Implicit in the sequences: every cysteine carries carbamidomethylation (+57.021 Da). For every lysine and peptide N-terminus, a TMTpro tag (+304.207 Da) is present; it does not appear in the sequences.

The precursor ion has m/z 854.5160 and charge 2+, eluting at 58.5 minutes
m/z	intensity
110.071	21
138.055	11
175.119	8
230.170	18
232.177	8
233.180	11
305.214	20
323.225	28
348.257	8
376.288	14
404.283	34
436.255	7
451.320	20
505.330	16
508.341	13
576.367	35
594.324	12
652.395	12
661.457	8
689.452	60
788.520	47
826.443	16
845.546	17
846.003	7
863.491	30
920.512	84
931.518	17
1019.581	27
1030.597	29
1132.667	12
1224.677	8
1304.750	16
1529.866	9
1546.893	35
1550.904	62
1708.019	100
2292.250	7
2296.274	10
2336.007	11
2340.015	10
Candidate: VTALVGPNGSGK
How sure: confident, 99%
Calculated monoisotopic mass: 1707.0176 Da; Precursor error: -0.1 ppm; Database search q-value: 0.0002
Peak labels: [(451.320, "y1"), (508.341, "y2"), (652.395, "y4"), (863.491, "y6"), (920.512, "y7"), (1019.581, "y8"), (1132.667, "y9"), (1304.750, "y11"), (404.283, "b1"), (505.330, "b2"), (576.367, "b3"), (689.452, "b4"), (788.520, "b5"), (845.546, "b6"), (376.288, "a1"), (661.457, "a4"), (846.003, "parent-NH3²⁺"), (1708.019, "parent"), (305.214, "tag ion")]

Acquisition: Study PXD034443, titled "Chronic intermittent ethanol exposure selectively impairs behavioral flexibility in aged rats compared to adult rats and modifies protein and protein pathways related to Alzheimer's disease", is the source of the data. The biological material was derived from Rattus norvegicus. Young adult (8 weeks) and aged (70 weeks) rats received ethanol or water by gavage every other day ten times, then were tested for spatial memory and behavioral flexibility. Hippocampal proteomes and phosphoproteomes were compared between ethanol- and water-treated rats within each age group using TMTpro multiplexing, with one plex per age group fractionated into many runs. Conditions of this sample: material: hippocampus; time: aged (70 weeks old at start); tmt mix: ethanol gavage and water gavage rats; fraction: 16. The protease here was trypsin. Mass spectrometer used: Q Exactive HF.